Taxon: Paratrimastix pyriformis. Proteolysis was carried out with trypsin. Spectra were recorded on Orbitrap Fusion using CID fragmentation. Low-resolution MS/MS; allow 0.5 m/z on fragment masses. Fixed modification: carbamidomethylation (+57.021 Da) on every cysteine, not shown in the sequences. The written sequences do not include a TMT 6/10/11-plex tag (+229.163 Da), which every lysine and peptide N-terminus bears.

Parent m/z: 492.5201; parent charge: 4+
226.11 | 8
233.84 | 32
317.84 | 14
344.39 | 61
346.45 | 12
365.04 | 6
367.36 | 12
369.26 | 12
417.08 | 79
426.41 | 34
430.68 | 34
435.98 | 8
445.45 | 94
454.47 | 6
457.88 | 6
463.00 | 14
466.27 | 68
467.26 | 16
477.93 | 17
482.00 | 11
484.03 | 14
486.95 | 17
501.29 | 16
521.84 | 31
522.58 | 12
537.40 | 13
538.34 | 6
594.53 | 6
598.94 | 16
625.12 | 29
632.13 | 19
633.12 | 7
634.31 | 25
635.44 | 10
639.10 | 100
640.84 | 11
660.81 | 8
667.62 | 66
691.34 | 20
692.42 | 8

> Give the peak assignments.
y(3) +PPR at 369.26, y(4) +P at 466.27, y(4) 2+ at 233.84, y(5) +A at 537.40, y(6) +P at 634.31, y(6) 2+ at 317.84, y(7) +G at 691.34, y(7) 2+ at 346.45, y(12) 2+ at 640.84, b(3) 2+ +RWD at 344.39, b(5) 2+ +QV at 457.88, b(6) 2+ +Q at 521.84, b(8) 2+ +PH at 639.10, b(8) 3+ at 426.41, b(9) 2+ +G at 667.62, b(9) 3+ at 445.45, b(10) 3+ +P at 477.93, y(4) isotope at 467.26, y(5) isotope at 538.34, y(6) isotope at 635.44, y(7) isotope at 692.42

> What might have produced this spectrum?
- RWDQVQPHGPAPPPR 99%

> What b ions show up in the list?
b3, b5, b6, b8, b9 and b10.

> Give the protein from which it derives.
Rho-GAP domain-containing protein (PAPYR_6934, A0ABQ8UE87), residues 66 to 80.

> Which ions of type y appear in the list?
y3, y4, y5, y6, y7 and y12.